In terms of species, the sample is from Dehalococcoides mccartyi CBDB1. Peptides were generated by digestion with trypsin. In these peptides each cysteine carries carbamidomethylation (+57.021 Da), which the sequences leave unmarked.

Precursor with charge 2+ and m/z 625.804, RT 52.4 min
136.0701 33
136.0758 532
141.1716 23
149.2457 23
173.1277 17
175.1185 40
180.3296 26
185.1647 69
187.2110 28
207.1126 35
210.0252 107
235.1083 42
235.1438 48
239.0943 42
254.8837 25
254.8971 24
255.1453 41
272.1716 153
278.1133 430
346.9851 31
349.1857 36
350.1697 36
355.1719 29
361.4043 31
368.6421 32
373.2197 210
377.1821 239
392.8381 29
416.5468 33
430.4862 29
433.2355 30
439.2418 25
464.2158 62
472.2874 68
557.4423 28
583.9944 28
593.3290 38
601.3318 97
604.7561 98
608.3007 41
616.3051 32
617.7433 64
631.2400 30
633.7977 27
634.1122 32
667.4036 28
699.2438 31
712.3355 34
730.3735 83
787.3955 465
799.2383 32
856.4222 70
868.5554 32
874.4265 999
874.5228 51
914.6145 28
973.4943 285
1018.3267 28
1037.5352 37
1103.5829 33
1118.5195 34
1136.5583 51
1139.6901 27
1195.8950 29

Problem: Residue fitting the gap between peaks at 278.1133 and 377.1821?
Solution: The match is valine (V): gap 99.0688, residue mass 99.0684.

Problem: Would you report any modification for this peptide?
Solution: Yes, it carries carbamylation on the N-terminus.

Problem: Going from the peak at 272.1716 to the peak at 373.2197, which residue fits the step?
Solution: It works out to 101.0481, which fits threonine (T) (residue mass 101.0477).

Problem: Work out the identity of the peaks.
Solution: 175.1185 -> y(1) +R; 272.1716 -> y(2) +P; 373.2197 -> y(3) +T; 472.2874 -> y(4) +V; 601.3318 -> y(5) +E; 730.3735 -> y(6) +E; 787.3955 -> y(7) +G; 874.4265 -> y(8) +S; 973.4943 -> y(9) +V; 1136.5583 -> y(10) +Y; 278.1133 -> b(2) +[Carbamyl]-AY; 377.1821 -> b(3) +V; 464.2158 -> b(4) +S; 255.1453 -> y(2)-NH3; 856.4222 -> y(8)-H2O; 349.1857 -> a(3); 350.1697 -> internal-YVS; 136.0758 -> immonium Y

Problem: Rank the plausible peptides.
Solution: [Carbamyl]-AYVSGEEVTPR
Confidence: fairly confident
Runners-up: -

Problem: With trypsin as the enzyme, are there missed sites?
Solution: None were missed.